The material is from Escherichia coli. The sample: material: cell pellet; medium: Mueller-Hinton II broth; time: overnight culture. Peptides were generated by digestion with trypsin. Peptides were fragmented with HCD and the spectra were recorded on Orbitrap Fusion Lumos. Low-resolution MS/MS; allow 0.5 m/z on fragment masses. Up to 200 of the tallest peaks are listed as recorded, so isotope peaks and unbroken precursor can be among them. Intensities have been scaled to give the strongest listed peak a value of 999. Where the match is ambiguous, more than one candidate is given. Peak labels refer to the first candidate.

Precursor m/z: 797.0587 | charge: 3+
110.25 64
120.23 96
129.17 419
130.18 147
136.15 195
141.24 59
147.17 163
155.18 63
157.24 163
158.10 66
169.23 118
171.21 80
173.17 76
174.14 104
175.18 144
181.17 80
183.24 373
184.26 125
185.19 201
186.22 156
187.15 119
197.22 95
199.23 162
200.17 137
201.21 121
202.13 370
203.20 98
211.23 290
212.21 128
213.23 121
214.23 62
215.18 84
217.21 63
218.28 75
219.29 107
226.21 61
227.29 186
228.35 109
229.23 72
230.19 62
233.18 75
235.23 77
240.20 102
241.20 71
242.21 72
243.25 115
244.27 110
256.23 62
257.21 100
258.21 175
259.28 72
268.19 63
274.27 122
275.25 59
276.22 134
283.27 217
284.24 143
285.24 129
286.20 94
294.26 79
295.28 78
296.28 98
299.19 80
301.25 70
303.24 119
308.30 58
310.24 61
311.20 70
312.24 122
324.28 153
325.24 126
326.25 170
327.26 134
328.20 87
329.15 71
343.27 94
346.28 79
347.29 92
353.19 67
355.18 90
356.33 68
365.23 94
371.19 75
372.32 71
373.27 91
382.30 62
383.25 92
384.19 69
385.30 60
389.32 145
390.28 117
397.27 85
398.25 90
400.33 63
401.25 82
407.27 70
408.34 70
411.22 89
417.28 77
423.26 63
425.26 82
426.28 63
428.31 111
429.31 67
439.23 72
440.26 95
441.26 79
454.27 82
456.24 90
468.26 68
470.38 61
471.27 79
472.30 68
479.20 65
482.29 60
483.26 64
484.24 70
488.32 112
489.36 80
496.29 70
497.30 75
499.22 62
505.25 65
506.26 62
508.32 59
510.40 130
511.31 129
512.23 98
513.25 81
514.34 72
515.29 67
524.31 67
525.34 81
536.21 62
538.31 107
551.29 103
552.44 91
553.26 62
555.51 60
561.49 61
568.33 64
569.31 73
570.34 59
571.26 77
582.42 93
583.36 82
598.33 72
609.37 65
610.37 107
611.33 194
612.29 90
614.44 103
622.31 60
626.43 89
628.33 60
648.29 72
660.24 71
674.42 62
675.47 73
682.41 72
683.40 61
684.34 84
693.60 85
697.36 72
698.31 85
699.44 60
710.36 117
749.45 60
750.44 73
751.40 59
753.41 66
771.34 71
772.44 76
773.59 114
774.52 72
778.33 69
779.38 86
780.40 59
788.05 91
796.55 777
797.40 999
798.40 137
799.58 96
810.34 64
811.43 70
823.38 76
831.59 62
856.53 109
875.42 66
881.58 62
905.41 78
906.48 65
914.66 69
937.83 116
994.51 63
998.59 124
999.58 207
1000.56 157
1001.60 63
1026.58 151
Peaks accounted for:
y1+ 147.17
y2+ 276.22
y3+ 347.29
y4+ 510.40
y5+ 611.33
y6+ 710.36
y7+ 823.38
b4+ 411.22
b5+ 468.26
b6+ 569.31
b10+ 994.51
y1-H2O+ 129.17
imm. Y 136.15
y5+ isotope 612.29
ID: [-17.0265]-QLADGTAKPEVQDETLVTYAEK
Confidence in the match: fairly confident
Other possibilities: none found
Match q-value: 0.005
From protein: Methionyl-tRNA formyltransferase (fmt, Q8X8F1)
Protein positions: 186-207
Measured neutral mass: 2388.154 Da
Residues whose order the peaks leave open: Q1-D4, A7-E10, V11-T15